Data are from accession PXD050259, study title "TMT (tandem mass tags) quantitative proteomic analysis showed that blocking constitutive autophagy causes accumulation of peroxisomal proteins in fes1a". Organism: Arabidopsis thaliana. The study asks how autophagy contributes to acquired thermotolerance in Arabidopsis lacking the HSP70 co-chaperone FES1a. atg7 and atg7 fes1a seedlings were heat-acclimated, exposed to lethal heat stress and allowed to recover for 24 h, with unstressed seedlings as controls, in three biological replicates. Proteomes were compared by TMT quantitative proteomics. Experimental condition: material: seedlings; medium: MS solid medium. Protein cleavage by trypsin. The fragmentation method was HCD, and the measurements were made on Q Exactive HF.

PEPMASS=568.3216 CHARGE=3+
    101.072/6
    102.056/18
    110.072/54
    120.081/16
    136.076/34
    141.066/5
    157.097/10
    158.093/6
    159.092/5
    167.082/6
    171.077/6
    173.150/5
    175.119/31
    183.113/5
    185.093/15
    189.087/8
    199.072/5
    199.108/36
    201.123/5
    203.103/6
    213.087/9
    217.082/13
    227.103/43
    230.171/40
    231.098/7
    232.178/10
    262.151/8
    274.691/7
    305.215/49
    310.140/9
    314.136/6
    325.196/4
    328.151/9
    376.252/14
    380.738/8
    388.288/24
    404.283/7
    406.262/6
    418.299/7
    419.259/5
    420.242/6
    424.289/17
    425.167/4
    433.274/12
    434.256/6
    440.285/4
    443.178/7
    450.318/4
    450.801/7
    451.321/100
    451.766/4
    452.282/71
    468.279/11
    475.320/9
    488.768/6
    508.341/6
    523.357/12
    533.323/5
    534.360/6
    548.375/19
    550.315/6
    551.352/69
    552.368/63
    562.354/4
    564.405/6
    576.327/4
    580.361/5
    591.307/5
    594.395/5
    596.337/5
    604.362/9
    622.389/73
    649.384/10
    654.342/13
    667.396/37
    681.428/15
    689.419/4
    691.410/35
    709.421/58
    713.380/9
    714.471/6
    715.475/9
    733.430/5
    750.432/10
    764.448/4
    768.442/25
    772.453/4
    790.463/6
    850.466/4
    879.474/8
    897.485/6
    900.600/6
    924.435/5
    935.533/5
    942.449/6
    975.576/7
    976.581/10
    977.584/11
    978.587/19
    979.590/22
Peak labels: {"E immonium": 102.06, "F immonium": 120.08, "int(SP-CO)": 157.10, "int(SP-H2O)": 167.08, "int(SP)": 185.09, "int(TD-CO)": 189.09, "int(TD-H2O)": 199.07, "int(PE-CO)": 199.11, "int(ET-CO)": 203.10, "int(ET-H2O)": 213.09, "int(TD)": 217.08, "int(PE)": 227.10, "int(ET)": 231.10, "intact tag": 305.22, "int(PET-H2O)": 310.14, "int(SPE)": 314.14, "y3-H2O++": 325.20, "int(PET)": 328.15, "a1+": 424.29, "int(PETD)": 443.18, "y1+": 451.32, "b1+": 452.28, "y6-H2O++": 488.77, "a2+": 523.36, "y2-H2O+": 534.36, "b2+": 551.35, "y2+": 552.37, "a3+": 594.40, "b3+": 622.39, "y3-H2O+": 649.38, "y3+": 667.40, "a4+": 681.43, "b4-H2O+": 691.41, "b4+": 709.42, "y4-H2O+": 750.43, "y4+": 768.44, "y5-H2O+": 879.47, "y5+": 897.49}
Putative peptide: (tmtpro)-FVASPETDTK(tmtpro)
Assignment confidence: 99%
PTMs: a TMTpro tag on the N-terminus and a TMTpro tag on K10
Chemical formula: C64[13C]14H125N13[15N]4O24
Mass error: -0.3 ppm
Share of listed intensity explained: 60%
Cleavages seen: 9 of 9
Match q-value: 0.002
Neutral mass: 1701.943 Da
Order not shown by the fragments: none